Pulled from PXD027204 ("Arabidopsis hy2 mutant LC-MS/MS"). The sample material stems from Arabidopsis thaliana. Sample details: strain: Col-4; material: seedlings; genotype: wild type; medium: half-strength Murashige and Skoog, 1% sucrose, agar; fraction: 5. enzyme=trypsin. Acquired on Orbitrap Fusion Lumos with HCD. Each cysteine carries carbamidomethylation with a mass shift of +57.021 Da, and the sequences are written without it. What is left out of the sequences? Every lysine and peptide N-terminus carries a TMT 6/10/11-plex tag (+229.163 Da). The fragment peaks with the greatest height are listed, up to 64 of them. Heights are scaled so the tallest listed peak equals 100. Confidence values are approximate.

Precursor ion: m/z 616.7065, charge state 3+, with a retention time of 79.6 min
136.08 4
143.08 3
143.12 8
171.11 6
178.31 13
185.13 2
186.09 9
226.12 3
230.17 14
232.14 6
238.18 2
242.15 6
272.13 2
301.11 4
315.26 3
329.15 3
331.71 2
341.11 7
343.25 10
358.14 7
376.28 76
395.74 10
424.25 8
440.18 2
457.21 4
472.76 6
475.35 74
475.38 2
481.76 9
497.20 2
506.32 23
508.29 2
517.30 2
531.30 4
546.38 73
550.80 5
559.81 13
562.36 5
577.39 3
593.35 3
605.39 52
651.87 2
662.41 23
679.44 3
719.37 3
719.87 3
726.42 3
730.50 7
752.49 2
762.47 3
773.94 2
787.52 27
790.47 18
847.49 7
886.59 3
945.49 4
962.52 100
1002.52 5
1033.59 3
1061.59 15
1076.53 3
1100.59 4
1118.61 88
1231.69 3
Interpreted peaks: 136.08 Y immonium, 143.08 internal AA, 143.12 internal GI-CO, 171.11 internal GI, 185.13 internal IA, 186.09 internal GQ, 230.17 intact tag, 238.18 y2^2+, 242.15 internal GIA, 272.13 internal GDV, 301.11 internal QGD, 315.26 a1, 329.15 internal GDVG, 343.25 b1, 358.14 internal GQGD, 376.28 y1, 475.35 y2, 506.32 b2, 546.38 y3, 577.39 a3, 605.39 b3, 662.41 b4, 730.50 y5, 762.47 a5, 787.52 y6, 790.47 b5, 847.49 b6, 886.59 y7, 945.49 b7-NH3, 962.52 b7, 1033.59 a8, 1061.59 b8, 1100.59 b9-H2O, 1118.61 b9, 1231.69 b10
Best match: IYVGQGDVGIAAVK
Probability: 99%
Modified residues: only the fixed ones; Precursor mass error: +2.9 ppm; Bonds covered: 13 of 13; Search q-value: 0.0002; Stretches of unproven order: none